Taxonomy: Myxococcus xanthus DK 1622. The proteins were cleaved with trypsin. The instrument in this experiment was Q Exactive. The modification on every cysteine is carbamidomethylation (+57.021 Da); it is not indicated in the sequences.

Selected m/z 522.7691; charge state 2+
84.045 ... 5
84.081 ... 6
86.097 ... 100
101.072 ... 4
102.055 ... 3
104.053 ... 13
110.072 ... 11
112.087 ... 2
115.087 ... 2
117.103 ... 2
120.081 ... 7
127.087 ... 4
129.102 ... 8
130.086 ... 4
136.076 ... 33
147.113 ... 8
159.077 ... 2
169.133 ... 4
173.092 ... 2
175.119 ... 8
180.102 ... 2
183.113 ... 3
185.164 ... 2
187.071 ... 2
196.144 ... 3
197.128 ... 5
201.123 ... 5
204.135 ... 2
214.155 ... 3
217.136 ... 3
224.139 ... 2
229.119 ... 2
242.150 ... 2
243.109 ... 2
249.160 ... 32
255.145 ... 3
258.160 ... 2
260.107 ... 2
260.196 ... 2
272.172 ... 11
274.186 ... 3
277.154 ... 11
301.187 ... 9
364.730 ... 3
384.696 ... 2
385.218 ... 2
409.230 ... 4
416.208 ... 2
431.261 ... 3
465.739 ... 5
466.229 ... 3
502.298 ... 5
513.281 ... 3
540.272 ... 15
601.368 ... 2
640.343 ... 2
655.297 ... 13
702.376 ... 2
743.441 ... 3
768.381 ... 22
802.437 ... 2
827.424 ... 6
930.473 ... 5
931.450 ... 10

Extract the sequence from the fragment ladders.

With a charge of 2+, the precursor at m/z 522.7691 amounts to 1043.524 Da as a neutral molecule.

y ions read from the C-terminal end; the starting point is water plus a proton (19.018):
y1 175.119: +156.101 = R
y2 272.172: +97.053 = P
y3 409.230: +137.058 = H
y4 540.272: +131.042 = M
y5 655.297: +115.025 = D
y6 768.381: +113.084 = L/I
y7 931.450: +163.069 = Y
MH+ - last y ion: 113.08 = L/I

The peptide that matches is IYLDMHPR, with a calculated mass of 1043.522 Da. Caveat: nothing in these steps tells L from I.

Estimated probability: 99%
Ion assignments: y1 (175.12), y2 (272.17), y3 (409.23), y4 (540.27), y5 (655.30), y6 (768.38), y6++ (384.70), y7 (931.45), y7++ (466.23), b2 (277.15), y2-NH3 (255.15), a2 (249.16), int(LD-CO) (201.12), int(LD) (229.12), imm. L/I (86.10), imm. M (104.05), imm. H (110.07), imm. R-NH3 (112.09), imm. Y (136.08)